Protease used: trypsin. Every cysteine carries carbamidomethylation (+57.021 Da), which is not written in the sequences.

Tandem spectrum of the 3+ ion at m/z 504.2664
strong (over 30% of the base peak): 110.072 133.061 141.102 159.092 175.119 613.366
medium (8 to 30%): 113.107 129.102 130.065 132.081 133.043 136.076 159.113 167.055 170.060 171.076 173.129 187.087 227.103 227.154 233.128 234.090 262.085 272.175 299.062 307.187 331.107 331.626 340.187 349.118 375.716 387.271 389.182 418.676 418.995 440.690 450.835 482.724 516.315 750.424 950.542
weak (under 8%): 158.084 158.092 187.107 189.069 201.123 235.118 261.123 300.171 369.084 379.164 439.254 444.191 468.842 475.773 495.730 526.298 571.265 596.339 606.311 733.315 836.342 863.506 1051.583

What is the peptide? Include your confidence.
LWCTSLHPELVR
Match probability: 98%

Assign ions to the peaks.
175.119 = y1 +R; 387.271 = y3 +LV; 516.315 = y4 +E; 613.366 = y5 +P; 307.187 = y5^2; 750.424 = y6 +H; 375.716 = y6^2; 863.506 = y7 +L; 950.542 = y8 +S; 475.773 = y8^2; 1051.583 = y9 +T; 526.298 = y9^2; 606.311 = y10^2 +C; 300.171 = b2 +LW; 158.092 = y1-17; 596.339 = y5-17; 272.175 = a2; 173.129 = int(SL-28); 201.123 = int(SL); 227.103 = int(PE); 234.090 = int(CT-28); 235.118 = int(HP); 262.085 = int(CT); 331.107 = int(CTS-18); 340.187 = int(PEL); 349.118 = int(CTS); 439.254 = int(PELV); 110.072 = imm H; 133.043 = imm C(cam); 159.092 = imm W